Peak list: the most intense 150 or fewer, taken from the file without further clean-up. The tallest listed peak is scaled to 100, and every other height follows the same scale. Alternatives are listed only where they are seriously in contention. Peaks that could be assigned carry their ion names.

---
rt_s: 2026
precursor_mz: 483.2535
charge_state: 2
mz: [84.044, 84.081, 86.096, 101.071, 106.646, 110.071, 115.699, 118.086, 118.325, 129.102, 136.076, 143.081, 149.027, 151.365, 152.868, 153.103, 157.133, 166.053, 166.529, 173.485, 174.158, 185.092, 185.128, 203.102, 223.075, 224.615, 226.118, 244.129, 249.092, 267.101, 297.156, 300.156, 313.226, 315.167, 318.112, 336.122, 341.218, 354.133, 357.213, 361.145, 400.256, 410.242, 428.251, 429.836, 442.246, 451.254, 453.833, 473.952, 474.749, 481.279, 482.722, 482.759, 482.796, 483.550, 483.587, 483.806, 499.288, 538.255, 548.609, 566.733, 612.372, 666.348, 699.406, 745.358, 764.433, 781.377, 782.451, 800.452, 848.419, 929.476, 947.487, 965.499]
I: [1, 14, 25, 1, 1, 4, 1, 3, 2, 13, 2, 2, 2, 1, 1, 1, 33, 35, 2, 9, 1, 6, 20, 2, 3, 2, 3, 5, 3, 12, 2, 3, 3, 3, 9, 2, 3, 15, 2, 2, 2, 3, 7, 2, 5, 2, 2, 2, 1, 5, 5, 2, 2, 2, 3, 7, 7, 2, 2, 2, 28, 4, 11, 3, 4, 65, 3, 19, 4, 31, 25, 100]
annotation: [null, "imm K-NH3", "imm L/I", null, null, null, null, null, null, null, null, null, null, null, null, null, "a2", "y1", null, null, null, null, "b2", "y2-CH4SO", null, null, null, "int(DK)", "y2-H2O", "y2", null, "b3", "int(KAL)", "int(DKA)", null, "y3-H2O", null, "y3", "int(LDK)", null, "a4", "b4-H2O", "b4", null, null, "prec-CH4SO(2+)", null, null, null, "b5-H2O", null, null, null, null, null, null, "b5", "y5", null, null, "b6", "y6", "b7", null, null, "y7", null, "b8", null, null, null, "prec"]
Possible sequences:
1. ALDKALSTM(+15.99) 99%
Monoisotopic mass: 964.4899 Da; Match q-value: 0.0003; Protein's organism: Homo sapiens; Precursor neutral mass: 964.492 Da; Residues whose order the peaks leave open: A1-L2

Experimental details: Taxon: Homo sapiens. Sample details: run type: fraction series; strain: SK-N-MC expressing HLA-A*02:01; material: cells; health: Ewing sarcoma; treatment: untreated; extract: HLA class I peptides (bb7.2 immunoprecipitation); fraction: 7. The peptides were analyzed without enzymatic digestion. Data were collected on Orbitrap Fusion.